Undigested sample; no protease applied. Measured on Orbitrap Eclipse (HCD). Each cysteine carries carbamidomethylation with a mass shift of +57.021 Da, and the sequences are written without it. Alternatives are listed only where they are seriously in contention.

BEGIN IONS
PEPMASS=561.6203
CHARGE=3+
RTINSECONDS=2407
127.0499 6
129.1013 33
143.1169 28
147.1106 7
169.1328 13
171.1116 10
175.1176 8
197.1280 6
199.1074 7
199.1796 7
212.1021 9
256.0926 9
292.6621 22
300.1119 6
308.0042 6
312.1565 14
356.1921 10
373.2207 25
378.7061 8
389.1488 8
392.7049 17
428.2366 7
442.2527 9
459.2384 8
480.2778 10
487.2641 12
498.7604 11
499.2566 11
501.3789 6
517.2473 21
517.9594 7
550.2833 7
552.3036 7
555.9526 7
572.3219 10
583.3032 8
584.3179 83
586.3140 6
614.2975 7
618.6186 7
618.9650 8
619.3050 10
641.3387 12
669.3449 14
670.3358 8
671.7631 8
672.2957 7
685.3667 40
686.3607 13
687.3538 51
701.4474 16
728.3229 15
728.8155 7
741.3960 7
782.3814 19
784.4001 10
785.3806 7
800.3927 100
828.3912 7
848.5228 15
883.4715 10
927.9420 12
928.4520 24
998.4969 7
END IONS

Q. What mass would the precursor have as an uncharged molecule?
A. Evaluating 3 × (m/z − 1.00728) gives 1681.839 Da.

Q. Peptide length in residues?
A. Number of residues: 15.

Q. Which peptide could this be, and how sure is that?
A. GIKCLDPVDTPNPTR (0.99)

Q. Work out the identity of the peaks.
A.
175.1176 → y1
373.2207 → y3
487.2641 → y4
584.3179 → y5
292.6621 → y5^2+
685.3667 → y6
800.3927 → y7
498.7604 → y9^2+
171.1116 → b2
459.2384 → b4
572.3219 → b5
687.3538 → b6
784.4001 → b7
392.7049 → b7^2+
883.4715 → b8
998.4969 → b9
550.2833 → b10^2+
356.1921 → y3-17
782.3814 → y7-18
669.3449 → b6-18
670.3358 → b6-17
143.1169 → a2
555.9526 → p-17^3+
169.1328 → PV-28 internal
197.1280 → PV internal
199.1074 → TP internal
212.1021 → PN internal
312.1565 → DPV internal
389.1488 → CLD internal
517.2473 → KCLD internal

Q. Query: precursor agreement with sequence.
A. theoretical_mz=561.6225; error=-4.0 ppm.

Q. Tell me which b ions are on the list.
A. b2, b4, b5, b6, b7, b8, b9 and b10.

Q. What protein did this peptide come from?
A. Antileukoproteinase (SLPI, P03973), residues 69 to 83.